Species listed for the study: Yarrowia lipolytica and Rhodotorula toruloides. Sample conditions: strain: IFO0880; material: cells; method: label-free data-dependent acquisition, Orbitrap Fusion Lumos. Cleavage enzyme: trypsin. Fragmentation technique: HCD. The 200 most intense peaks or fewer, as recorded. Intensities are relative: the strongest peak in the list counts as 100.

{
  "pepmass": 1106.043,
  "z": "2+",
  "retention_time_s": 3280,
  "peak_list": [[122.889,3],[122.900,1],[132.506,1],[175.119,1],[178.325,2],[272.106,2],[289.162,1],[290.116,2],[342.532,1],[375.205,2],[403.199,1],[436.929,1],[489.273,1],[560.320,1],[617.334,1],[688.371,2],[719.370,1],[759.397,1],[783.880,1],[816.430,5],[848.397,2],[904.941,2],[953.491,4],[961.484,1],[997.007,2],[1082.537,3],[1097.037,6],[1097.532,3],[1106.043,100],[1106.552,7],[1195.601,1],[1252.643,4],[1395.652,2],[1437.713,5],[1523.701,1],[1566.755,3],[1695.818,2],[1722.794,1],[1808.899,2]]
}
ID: MSAILEEGQGLEHGAAGATVNR
Posterior probability: 0.99
Calculated monoisotopic mass: 2210.0750 Da
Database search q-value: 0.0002
Observed mass: 2210.071 Da
Residues the ladder does not order: M1-S2, G8-Q9, T19-V20
Peaks accounted for:
175.12  y1
289.16  y2
489.27  y4
560.32  y5
617.33  y6
688.37  y7
759.40  y8
816.43  y9
953.49  y10
1082.54  y11
1195.60  y12
1252.64  y13
1437.71  y15
719.37  y15^2+
1566.76  y16
783.88  y16^2+
1695.82  y17
848.40  y17^2+
1808.90  y18
904.94  y18^2+
961.48  y19^2+
997.01  y20^2+
290.12  b3
403.20  b4
1395.65  b13
1523.70  b15
1722.79  b18
272.11  b3-H2O
375.21  a4
1097.04  precursor-H2O^2+
1106.04  precursor^2+
1097.53  precursor-H2O^2+ M+1
1106.55  precursor^2+ M+1